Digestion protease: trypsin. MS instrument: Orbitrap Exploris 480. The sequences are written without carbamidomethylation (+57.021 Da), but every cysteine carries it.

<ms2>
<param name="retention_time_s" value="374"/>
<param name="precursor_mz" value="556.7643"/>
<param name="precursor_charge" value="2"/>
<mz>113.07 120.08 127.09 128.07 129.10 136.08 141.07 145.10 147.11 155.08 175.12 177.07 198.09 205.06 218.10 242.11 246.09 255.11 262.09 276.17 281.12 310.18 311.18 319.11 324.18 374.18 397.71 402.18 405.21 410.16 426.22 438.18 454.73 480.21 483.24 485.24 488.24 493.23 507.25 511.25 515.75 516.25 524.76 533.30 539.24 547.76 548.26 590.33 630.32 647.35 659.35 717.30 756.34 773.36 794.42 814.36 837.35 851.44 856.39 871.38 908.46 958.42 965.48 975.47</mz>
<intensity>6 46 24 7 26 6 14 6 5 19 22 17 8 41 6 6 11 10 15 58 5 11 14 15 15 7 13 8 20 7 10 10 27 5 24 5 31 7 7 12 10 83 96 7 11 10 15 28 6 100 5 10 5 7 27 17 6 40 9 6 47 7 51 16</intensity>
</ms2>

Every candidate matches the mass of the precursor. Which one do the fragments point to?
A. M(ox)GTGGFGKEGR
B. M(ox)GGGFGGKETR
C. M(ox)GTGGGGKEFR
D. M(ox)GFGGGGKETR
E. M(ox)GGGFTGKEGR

Option B, M(ox)GGGFGGKETR. Count of matched b and y ions: 6 for A, 19 for B, 6 for C, 13 for D and 14 for E.

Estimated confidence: 0.90
Fragment ions:
mz,ion
175.12,y1
276.17,y2
405.21,y3
533.30,y4
590.33,y5
647.35,y6
324.18,y6 2+
794.42,y7
397.71,y7 2+
851.44,y8
426.22,y8 2+
908.46,y9
454.73,y9 2+
965.48,y10
483.24,y10 2+
205.06,b2
262.09,b3
319.11,b4
837.35,b9
630.32,y6-NH3
141.07,b2-CH4SO
198.09,b3-CH4SO
255.11,b4-CH4SO
402.18,b5-CH4SO
773.36,b9-CH4SO
177.07,a2
524.76,prec-CH4SO 2+
547.76,prec-H2O 2+
120.08,Imm-F